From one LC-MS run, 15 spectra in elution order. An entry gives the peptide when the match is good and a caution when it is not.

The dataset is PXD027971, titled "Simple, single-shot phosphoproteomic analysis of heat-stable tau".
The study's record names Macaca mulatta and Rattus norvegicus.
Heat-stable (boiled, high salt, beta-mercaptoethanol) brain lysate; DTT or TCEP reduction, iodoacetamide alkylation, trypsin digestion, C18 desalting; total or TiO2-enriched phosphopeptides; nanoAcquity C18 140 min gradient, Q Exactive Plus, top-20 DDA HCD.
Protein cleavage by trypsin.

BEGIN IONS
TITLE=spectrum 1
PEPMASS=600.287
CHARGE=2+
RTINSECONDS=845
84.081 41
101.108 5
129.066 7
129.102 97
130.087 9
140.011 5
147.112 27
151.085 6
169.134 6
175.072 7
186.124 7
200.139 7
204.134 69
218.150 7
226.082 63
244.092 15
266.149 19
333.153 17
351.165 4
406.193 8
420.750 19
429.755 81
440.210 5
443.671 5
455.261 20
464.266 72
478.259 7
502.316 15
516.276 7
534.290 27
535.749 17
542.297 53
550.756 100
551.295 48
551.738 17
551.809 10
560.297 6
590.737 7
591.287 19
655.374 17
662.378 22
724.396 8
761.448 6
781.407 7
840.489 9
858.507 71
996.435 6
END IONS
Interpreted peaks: 147.112 [y1] | 204.134 [y2] | 406.193 [y4] | 534.290 [y5] | 662.378 [y6] | 761.448 [y7] | 858.507 [y8] | 429.755 [y8(2+)] | 175.072 [b2] | 996.435 [b9] | 129.102 [y1-H2O] | 130.087 [y1-NH3] | 186.124 [y2-H2O] | 516.276 [y5-H2O] | 840.489 [y8-H2O] | 420.750 [y8-H2O(2+)] | 464.266 [y9-H3PO4(2+)] | 244.092 [b3-H3PO4] | 440.210 [b5-H3PO4] | 551.295 [parent-H3PO4(2+)] | 591.287 [parent-H2O(2+)] | 655.374 [internal-PVKKSD] | 84.081 [imm. K-NH3] | 101.108 [imm. K]
Peptide matches:
- SSS(+79.97)PVKKSDGK	0.99
Chemical formula: C46H83N14O21P | Matched intensity: 63%

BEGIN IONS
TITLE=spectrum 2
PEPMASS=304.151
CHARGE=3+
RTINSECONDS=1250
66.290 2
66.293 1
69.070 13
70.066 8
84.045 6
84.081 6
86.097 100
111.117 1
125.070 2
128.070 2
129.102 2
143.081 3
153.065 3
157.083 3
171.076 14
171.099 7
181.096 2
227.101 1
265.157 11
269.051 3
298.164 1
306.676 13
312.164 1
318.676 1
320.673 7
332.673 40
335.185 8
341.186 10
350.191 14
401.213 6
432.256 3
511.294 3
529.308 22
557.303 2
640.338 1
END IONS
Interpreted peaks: 432.256 [y3] | 529.308 [y4] | 265.157 [y4(2+)] | 269.051 [b2] | 511.294 [y4-H2O] | 171.076 [b2-H3PO4] | 70.066 [imm. P] | 84.045 [imm. E-H2O] | 84.081 [imm. K-NH3] | 86.097 [imm. L/I]
Peptide matches:
- T(+79.97)SLPKER	0.45
- TS(+79.97)LPKER	0.40
These differ only in where the modification sits.

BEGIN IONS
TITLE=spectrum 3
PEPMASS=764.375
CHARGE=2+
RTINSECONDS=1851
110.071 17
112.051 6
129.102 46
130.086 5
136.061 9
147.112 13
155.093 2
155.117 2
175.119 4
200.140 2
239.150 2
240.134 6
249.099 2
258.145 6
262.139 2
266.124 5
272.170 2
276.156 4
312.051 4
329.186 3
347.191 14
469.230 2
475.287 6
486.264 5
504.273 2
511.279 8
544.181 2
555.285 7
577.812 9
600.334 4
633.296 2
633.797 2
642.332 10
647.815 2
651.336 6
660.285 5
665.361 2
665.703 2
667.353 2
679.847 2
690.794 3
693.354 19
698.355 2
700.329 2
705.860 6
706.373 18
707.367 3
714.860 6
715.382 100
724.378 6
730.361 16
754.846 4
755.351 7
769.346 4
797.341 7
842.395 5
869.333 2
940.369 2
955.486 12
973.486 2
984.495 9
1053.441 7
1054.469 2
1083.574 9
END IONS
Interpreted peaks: 147.112 [y1] | 276.156 [y2] | 347.191 [y3] | 475.287 [y4] | 486.264 [b4] | 869.333 [b7] | 940.369 [b8] | 1053.441 [b9] | 129.102 [y1-H2O] | 130.086 [y1-NH3] | 258.145 [y2-H2O] | 329.186 [y3-H2O] | 239.150 [b2-NH3] | 555.285 [b5-H3PO4] | 842.395 [b8-H3PO4] | 955.486 [b9-H3PO4] | 1083.574 [b10-H3PO4] | 577.812 [b11-H3PO4(2+)] | 715.382 [parent-H3PO4(2+)] | 200.140 [internal-KA]
Peptide matches:
- VRTES(+79.97)SEALKAEK	0.75
- VRTESS(+79.97)EALKAEK	0.25
These differ only in where the modification sits.

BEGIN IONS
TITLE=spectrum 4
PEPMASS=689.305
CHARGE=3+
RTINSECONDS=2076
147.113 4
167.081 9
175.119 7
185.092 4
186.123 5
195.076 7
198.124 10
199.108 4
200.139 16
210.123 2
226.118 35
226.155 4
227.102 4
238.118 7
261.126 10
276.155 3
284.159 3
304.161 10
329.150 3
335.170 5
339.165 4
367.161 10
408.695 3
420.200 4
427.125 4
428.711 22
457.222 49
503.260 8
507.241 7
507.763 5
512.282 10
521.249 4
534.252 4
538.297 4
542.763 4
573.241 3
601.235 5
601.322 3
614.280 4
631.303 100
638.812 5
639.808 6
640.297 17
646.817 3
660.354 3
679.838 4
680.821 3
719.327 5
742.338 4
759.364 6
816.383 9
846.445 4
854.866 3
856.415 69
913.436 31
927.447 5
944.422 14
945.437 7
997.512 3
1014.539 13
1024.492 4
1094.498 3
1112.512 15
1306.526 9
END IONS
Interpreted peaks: 175.119 [y1] | 304.161 [y2] | 534.252 [y4] | 631.303 [y5] | 759.364 [y6] | 856.415 [y7] | 428.711 [y7(2+)] | 927.447 [y8] | 200.139 [b2] | 614.280 [y5-NH3] | 742.338 [y6-NH3] | 420.200 [y7-NH3(2+)] | 679.838 [y13-H3PO4(2+)] | 284.159 [b3-NH3] | 512.282 [b5-H3PO4] | 944.422 [b9-H3PO4] | 1112.512 [b11-H3PO4] | 198.124 [internal-PQ-CO] | 199.108 [internal-PT] | 226.118 [internal-PQ] | 601.235 [internal-PPAS(+79.97)PA]
Peptide matches:
- AKTQT(+79.97)PPAS(+79.97)PAPQPTEER	0.95
- AKT(+79.97)QTPPAS(+79.97)PAPQPTEER	0.05
These differ only in where the modification sits.
Chemical formula: C81H134N24O35P2 | Matched intensity: 54%

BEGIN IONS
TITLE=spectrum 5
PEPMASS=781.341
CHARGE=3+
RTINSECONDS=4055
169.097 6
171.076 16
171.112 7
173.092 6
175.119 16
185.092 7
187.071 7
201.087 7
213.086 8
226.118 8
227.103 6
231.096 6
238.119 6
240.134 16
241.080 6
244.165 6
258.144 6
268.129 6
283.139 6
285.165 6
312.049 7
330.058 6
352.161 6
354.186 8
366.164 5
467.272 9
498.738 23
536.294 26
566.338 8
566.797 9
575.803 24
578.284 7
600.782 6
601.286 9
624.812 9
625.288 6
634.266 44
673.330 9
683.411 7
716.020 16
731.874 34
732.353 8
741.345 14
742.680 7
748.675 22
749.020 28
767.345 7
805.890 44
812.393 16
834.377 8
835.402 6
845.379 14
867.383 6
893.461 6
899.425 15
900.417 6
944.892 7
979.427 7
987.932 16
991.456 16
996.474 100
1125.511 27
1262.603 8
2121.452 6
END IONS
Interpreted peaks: 175.119 [y1] | 578.284 [y5] | 741.345 [y6] | 812.393 [y7] | 899.425 [y8] | 996.474 [y9] | 498.738 [y9(2+)] | 1125.511 [y10] | 805.890 [y14(2+)] | 285.165 [b2] | 979.427 [y9-NH3] | 354.186 [b3-H3PO4] | 467.272 [b4-H3PO4] | 634.266 [b5-H3PO4] | 366.164 [b6-H3PO4(2+)] | 991.456 [b8-H3PO4] | 673.330 [b11-H3PO4(2+)] | 748.675 [parent-H3PO4(3+)] | 185.092 [internal-PS] | 227.103 [internal-EP] | 240.134 [internal-KE-H2O] | 258.144 [internal-KE]
Peptide matches:
- RQS(+79.97)IS(+79.97)PPYKEPSAYQSSTR	0.90
Chemical formula: C94H150N28O38P2 | Matched intensity: 51%

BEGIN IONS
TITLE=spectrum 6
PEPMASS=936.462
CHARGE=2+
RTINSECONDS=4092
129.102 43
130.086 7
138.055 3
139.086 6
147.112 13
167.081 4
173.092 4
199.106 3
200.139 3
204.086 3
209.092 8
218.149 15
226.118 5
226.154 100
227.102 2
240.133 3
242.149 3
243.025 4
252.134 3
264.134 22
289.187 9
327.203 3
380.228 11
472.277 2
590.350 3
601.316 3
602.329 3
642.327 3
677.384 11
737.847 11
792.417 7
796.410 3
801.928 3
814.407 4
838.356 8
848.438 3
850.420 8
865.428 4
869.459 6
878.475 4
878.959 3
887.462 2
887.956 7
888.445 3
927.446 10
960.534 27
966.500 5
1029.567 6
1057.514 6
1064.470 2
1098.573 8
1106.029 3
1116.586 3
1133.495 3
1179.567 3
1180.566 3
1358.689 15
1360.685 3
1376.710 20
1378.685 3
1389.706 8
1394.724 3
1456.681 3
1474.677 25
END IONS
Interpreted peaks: 147.112 [y1] | 218.149 [y2] | 289.187 [y3] | 590.350 [y6] | 677.384 [y7] | 960.534 [y10] | 1474.677 [y14] | 737.847 [y14(2+)] | 850.420 [y16(2+)] | 173.092 [b2] | 129.102 [y1-H2O] | 130.086 [y1-NH3] | 200.139 [y2-H2O] | 1116.586 [y12-H3PO4] | 1376.710 [y14-H3PO4] | 1456.681 [y14-H2O] | 252.134 [b3-H2O] | 380.228 [b4-H2O] | 814.407 [b8-H3PO4] | 242.149 [a3] | 927.446 [parent-H2O(2+)] | 327.203 [internal-TPK]
Peptide matches:
- ATPKPYSS(+79.97)PSVSSTLAAK	0.85
- ATPKPYS(+79.97)SPSVSSTLAAK	0.15
These differ only in where the modification sits.
Chemical formula: C79H131N20O30P | Matched intensity: 44%

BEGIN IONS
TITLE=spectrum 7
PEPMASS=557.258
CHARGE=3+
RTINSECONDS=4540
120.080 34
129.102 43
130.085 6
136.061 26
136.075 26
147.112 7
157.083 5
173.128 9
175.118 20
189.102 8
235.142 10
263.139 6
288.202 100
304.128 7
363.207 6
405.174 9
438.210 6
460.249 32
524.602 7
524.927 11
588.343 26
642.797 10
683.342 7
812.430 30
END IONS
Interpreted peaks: 175.118 [y1] | 288.202 [y2] | 460.249 [y4] | 588.343 [y5] | 363.207 [y6(2+)] | 812.430 [y7] | 304.128 [b3-H3PO4] | 642.797 [b12-H3PO4(2+)] | 438.210 [internal-HKGD] | 120.080 [imm. F]
Peptide matches:
- S(+79.97)FSEDVISHKGDLR	0.50
- SFS(+79.97)EDVISHKGDLR	0.50
These differ only in where the modification sits.

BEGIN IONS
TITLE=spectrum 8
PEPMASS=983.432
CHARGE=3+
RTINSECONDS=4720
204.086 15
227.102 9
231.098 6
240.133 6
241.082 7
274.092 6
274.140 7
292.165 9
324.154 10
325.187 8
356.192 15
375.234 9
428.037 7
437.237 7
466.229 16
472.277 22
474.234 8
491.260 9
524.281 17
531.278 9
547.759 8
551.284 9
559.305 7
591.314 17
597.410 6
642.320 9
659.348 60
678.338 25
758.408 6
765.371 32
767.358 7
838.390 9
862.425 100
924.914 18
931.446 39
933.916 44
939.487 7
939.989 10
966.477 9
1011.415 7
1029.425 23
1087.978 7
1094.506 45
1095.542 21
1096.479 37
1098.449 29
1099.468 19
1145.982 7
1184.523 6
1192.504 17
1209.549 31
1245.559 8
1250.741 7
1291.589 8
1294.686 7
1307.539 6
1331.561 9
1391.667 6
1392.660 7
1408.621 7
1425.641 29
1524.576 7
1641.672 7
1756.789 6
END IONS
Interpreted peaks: 375.234 [y3] | 591.314 [y5] | 678.338 [y6] | 765.371 [y7] | 862.425 [y8] | 1029.425 [y9] | 1192.504 [y10] | 292.165 [b2] | 491.260 [b4] | 659.348 [b6] | 1756.789 [b16] | 931.446 [y9-H3PO4] | 1011.415 [y9-H2O] | 466.229 [y9-H3PO4(2+)] | 1094.506 [y10-H3PO4] | 547.759 [y10-H3PO4(2+)] | 1209.549 [y11-H3PO4] | 1641.672 [y15-H3PO4] | 1096.479 [y20-H3PO4(2+)] | 474.234 [b4-NH3] | 642.320 [b6-NH3] | 227.102 [internal-PE] | 231.098 [internal-ET] | 324.154 [internal-PPE] | 437.237 [internal-PPEL] | 551.284 [internal-PPELN]
Peptide matches:
- YKAQPAPPELNSESEDYS(+79.97)PSSSETVR	0.99
Chemical formula: C122H187N32O51P | Matched intensity: 56%

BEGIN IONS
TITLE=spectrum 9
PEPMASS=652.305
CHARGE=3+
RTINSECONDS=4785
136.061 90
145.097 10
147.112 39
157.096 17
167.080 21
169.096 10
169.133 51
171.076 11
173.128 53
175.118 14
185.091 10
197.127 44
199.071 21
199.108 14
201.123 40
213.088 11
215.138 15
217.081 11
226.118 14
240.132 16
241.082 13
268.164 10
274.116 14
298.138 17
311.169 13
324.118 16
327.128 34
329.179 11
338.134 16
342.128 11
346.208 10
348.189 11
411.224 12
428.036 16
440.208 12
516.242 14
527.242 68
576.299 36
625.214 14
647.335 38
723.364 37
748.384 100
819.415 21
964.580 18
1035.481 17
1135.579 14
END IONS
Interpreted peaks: 147.112 [y1] | 346.208 [y3] | 576.299 [y5] | 647.335 [y6] | 748.384 [y7] | 819.415 [y8] | 1035.481 [y10] | 201.123 [b2] | 625.214 [b5] | 329.179 [y3-NH3] | 527.242 [b5-H3PO4] | 723.364 [b7-H3PO4] | 173.128 [a2] | 169.133 [internal-PV-CO] | 197.127 [internal-PV] | 199.071 [internal-DT-H2O] | 217.081 [internal-DT] | 226.118 [internal-QP] | 411.224 [internal-PVVD]
Peptide matches:
- SLS(+79.97)EQPVVDTATATEQAK	0.80
- S(+79.97)LSEQPVVDTATATEQAK	0.20
These differ only in where the modification sits.

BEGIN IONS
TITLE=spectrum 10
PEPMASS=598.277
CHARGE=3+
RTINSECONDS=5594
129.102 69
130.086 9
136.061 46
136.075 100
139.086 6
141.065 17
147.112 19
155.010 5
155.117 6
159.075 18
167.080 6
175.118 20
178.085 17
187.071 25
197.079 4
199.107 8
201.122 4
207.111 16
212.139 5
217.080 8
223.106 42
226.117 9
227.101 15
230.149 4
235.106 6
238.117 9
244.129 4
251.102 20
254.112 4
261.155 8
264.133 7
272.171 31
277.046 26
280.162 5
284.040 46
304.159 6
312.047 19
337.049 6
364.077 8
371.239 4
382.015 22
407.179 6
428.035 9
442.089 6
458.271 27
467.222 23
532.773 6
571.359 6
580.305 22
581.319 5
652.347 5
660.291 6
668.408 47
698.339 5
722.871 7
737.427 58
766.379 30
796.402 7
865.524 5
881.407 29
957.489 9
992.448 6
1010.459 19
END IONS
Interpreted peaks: 175.118 [y1] | 272.171 [y2] | 371.239 [y3] | 458.271 [y4] | 571.359 [y5] | 668.408 [y6] | 532.773 [y9(2+)] | 251.102 [b2] | 737.427 [y7-H3PO4] | 865.524 [y8-H3PO4] | 722.871 [y13-H3PO4(2+)] | 766.379 [y14-H3PO4(2+)] | 223.106 [a2] | 136.075 [imm. Y]
Peptide matches:
- YSFSEDTKS(+79.97)PLSVPR	0.99
Chemical formula: C76H118N19O29P | Matched intensity: 38%

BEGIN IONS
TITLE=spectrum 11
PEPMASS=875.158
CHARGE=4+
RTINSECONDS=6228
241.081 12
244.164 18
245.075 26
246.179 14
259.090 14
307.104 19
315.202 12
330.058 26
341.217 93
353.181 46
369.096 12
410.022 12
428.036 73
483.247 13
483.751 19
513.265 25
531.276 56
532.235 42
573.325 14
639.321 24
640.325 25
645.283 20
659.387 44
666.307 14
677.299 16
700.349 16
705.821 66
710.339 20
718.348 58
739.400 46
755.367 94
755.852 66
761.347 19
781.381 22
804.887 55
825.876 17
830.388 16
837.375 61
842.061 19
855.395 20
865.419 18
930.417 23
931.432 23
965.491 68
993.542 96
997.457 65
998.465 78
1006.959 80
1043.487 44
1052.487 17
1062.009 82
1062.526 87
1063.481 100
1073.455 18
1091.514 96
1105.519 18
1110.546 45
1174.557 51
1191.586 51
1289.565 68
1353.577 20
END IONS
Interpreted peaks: 573.325 [y5] | 837.375 [y7] | 1063.481 [y9] | 532.235 [y9(2+)] | 1289.565 [y11] | 645.283 [y11(2+)] | 705.821 [b13(2+)] | 755.367 [b14(2+)] | 804.887 [b15(2+)] | 1006.959 [b19(2+)] | 739.400 [y7-H3PO4] | 965.491 [y9-H3PO4] | 483.247 [y9-H3PO4(2+)] | 1191.586 [y11-H3PO4] | 998.465 [b19-NH3(2+)]
Peptide matches:
- RAPQAFEHSDVDGVVTSTDPVPEPEPS(+79.97)PLESK	0.90
Chemical formula: C148H230N39O57P | Matched intensity: 35%

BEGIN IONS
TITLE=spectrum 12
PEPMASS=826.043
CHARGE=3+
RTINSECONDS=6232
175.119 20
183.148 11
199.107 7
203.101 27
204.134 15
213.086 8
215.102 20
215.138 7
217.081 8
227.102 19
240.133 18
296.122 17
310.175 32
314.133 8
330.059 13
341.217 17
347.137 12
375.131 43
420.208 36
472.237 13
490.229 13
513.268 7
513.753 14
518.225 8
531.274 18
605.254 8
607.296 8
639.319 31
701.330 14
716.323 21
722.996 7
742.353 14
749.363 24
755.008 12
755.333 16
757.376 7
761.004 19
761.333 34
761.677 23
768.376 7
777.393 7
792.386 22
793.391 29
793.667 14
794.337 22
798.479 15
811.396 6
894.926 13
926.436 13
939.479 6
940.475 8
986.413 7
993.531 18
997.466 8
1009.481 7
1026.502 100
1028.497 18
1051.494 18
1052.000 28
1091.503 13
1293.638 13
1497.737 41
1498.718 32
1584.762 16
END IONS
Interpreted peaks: 204.134 [y2] | 420.208 [y4] | 792.386 [y7] | 1026.502 [y9] | 513.753 [y9(2+)] | 1497.737 [y14] | 749.363 [y14(2+)] | 1584.762 [y15] | 894.926 [y17(2+)] | 1051.494 [y20(2+)] | 701.330 [y20(3+)] | 215.102 [b2] | 375.131 [b3] | 1009.481 [y9-NH3] | 347.137 [a3] | 296.122 [internal-PSE-H2O] | 314.133 [internal-PSE] | 472.237 [internal-PSSSL] | 518.225 [internal-PSEGF] | 605.254 [internal-PSEGFS] | 607.296 [internal-PHC(+57.02)LV] | 1052.000 [y20(2+) iso1]
Peptide matches:
- VDC(+57.02)PSEGFSPSSSLPHC(+57.02)LVSEGK	0.90
Chemical formula: C104H162N28O38S2 | Matched intensity: 43%

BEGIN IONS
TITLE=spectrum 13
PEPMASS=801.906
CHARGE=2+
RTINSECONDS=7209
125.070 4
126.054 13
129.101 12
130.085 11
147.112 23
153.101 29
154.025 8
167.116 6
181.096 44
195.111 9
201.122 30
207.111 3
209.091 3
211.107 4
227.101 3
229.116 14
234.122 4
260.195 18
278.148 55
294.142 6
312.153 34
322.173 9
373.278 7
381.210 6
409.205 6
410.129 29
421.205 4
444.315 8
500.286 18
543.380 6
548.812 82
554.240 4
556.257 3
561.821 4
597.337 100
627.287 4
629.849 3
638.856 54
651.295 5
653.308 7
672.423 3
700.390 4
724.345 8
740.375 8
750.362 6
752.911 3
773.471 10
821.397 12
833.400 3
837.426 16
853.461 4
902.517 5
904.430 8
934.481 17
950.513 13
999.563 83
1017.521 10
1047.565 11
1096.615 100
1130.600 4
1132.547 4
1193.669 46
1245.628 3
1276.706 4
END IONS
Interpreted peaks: 147.112 [y1] | 260.195 [y2] | 373.278 [y3] | 444.315 [y4] | 543.380 [y5] | 672.423 [y6] | 773.471 [y7] | 902.517 [y8] | 999.563 [y9] | 500.286 [y9(2+)] | 1096.615 [y10] | 548.812 [y10(2+)] | 1193.669 [y11] | 597.337 [y11(2+)] | 229.116 [b2] | 410.129 [b3] | 129.101 [y1-H2O] | 130.085 [y1-NH3] | 1276.706 [y12-H3PO4] | 638.856 [y12-H3PO4(2+)] | 211.107 [b2-H2O] | 312.153 [b3-H3PO4] | 409.205 [b4-H3PO4] | 833.400 [b8-H3PO4] | 1132.547 [b11-H3PO4] | 1245.628 [b12-H3PO4] | 201.122 [a2] | 752.911 [parent-H3PO4(2+)] | 167.116 [internal-PP-CO] | 195.111 [internal-PP] | 209.091 [internal-PE-H2O] | 227.101 [internal-PE] | 421.205 [internal-PPPE] | 554.240 [internal-PPETE] | 556.257 [internal-PETEV] | 651.295 [internal-PPPETE] | 653.308 [internal-PPETEV]
Peptide matches:
- DLT(+79.97)PPPETEVALIK	0.99
Chemical formula: C69H116N15O26P | Matched intensity: 71%

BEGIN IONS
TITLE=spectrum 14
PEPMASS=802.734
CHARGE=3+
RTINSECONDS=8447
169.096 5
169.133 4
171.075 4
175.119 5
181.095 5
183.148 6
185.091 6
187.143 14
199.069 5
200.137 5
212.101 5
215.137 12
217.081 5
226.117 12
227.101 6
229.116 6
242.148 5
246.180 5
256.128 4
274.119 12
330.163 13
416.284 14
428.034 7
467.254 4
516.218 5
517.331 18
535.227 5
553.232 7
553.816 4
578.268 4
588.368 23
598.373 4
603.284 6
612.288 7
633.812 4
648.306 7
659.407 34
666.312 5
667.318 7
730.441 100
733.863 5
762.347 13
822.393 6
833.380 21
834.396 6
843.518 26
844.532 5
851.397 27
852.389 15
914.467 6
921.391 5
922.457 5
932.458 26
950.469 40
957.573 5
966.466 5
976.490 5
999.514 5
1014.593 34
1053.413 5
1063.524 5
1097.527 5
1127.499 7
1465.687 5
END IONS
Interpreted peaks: 246.180 [y2] | 416.284 [y4] | 517.331 [y5] | 588.368 [y6] | 659.407 [y7] | 730.441 [y8] | 843.518 [y9] | 957.573 [y10] | 1014.593 [y11] | 553.232 [b5] | 666.312 [b6] | 851.397 [b9] | 950.469 [b10] | 1097.527 [b11] | 200.137 [y4-NH3(2+)] | 535.227 [b5-H2O] | 648.306 [b6-H2O] | 762.347 [b8-H2O] | 833.380 [b9-H2O] | 932.458 [b10-H2O] | 612.288 [b13-H3PO4(2+)] | 1465.687 [b16-H3PO4]
Peptide matches:
- EQASHLGGAVFS(+79.97)GAGNIAAATGLVK	0.99
Chemical formula: C101H165N30O36P | Matched intensity: 62%

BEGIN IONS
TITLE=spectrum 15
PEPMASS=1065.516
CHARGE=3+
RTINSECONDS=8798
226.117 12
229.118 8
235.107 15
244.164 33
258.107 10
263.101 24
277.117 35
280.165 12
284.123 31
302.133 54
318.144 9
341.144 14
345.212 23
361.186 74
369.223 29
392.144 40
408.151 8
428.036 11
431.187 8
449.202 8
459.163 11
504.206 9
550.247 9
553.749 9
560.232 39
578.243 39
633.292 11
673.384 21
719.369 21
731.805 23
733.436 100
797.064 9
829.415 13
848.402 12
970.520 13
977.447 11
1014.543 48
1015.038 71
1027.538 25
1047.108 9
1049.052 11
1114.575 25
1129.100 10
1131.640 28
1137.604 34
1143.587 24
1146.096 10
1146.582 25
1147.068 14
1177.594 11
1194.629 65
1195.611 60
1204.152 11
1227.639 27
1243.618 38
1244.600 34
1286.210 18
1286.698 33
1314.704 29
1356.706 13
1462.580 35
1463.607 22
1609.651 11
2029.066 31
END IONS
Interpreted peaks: 244.164 [y2] | 345.212 [y3] | 673.384 [y7] | 970.520 [y10] | 1027.538 [y11] | 1114.575 [y12] | 1227.639 [y13] | 1356.706 [y14] | 1014.543 [y20(2+)] | 1146.582 [y22(2+)] | 1243.618 [y24(2+)] | 302.133 [b3] | 449.202 [b4] | 578.243 [b5] | 1049.052 [y21-H3PO4(2+)] | 1146.096 [y23-H3PO4(2+)] | 1194.629 [y24-H3PO4(2+)] | 284.123 [b3-H2O] | 431.187 [b4-H2O] | 560.232 [b5-H2O] | 550.247 [a5] | 226.117 [internal-GPA] | 258.107 [internal-AEG] | 392.144 [internal-DFE] | 459.163 [internal-PPPS(+79.97)] | 1015.038 [y20(2+) iso1]
Peptide matches:
- SVDFEMPPPS(+79.97)PPLNLHELSGPAEGASLTPK	0.90
Chemical formula: C139H217N34O48PS | Matched intensity: 45%